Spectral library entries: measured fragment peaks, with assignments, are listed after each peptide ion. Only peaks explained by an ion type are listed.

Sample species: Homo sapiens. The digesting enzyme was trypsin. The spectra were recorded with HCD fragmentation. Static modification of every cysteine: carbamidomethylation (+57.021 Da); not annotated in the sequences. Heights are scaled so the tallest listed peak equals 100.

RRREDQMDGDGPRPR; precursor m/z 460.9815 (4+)
175.120 1 y1
235.161 10 b3++
254.655 1 y4-NH3++
272.173 5 y2
283.166 7 y5-NH3++
291.679 100 y5++
299.681 1 b4++
348.683 5 b5-NH3++
357.196 12 b5++
377.703 8 y7++
420.526 3 b10+++
435.216 1 y8++
456.477 5 parent-H2O++++
456.726 35 parent-NH3++++
456.977 30 parent-NH3++++ M+1
500.739 1 y9++
535.253 2 b8-H2O++
535.751 6 b8-NH3++
544.258 4 b8++
544.762 5 b8++ M+1
555.758 2 y10-H2O++
562.271 1 y14+++
564.766 12 y10++
572.772 2 b9++
613.766 3 y11-NH3++
621.279 7 b10-H2O++
621.775 21 b10-NH3++
630.284 21 b10++
677.797 4 y12-H2O++
686.804 1 y12++
Est. probability: 99%

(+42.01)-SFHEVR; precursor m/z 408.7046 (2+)
110.072 40 immonium H
112.088 4 immonium R-NH3
120.081 69 immonium F
130.050 2 b1
158.093 10 y1-NH3
175.119 58 y1
257.139 4 int. FH-CO
267.111 6 int. HE
270.649 100 y4++
274.188 44 y2
285.136 6 int. FH
344.183 42 y5++
385.219 5 y3-H2O
399.697 9 parent-H2O++
403.231 67 y3
414.177 16 b3
540.290 76 y4
543.224 20 b4
687.364 16 y5
Est. probability: 98%

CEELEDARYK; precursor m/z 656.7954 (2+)
102.055 6 immonium E
129.102 100 y1-H2O
130.086 17 y1-NH3
133.043 25 a1
136.075 6 immonium Y
147.112 30 y1
262.085 41 a2
290.080 59 b2
401.111 6 b3-H2O
419.122 52 b3
537.315 45 y4
648.282 20 parent-NH3++
652.341 33 y5
763.367 5 y6-H2O
781.384 39 y6
894.463 46 y7
1005.494 16 y8-H2O
1023.507 45 y8
Est. probability: 99%